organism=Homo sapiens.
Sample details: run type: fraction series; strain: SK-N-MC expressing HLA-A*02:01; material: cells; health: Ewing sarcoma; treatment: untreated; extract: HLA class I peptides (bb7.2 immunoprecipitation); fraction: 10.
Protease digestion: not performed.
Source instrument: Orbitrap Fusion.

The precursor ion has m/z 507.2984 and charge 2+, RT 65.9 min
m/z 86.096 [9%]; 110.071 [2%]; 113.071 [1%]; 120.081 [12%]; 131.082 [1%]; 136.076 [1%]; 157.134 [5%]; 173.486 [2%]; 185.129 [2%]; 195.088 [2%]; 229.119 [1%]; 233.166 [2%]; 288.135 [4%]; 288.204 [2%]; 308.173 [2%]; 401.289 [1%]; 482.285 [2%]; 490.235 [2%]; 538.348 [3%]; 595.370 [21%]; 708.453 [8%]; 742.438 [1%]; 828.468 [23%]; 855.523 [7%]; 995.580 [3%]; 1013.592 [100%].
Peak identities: {"288.20": "y2", "401.29": "y3", "538.35": "y4", "595.37": "y5", "708.45": "y6", "855.52": "y7", "288.14": "b3-H2O", "131.08": "a2", "1013.59": "prec", "308.17": "int. LGH", "86.10": "immonium L/I", "110.07": "immonium H", "120.08": "immonium F"}
Possible peptides:
1. GTFLGHIRL, 99%
Modifications: none; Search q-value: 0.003; Protein match: Nuclear inhibitor of protein phosphatase 1 (PPP1R8, Q12972); Organism: Homo sapiens; Measured neutral mass: 1012.582 Da; Stretches of unproven order: G1-T2, R8-L9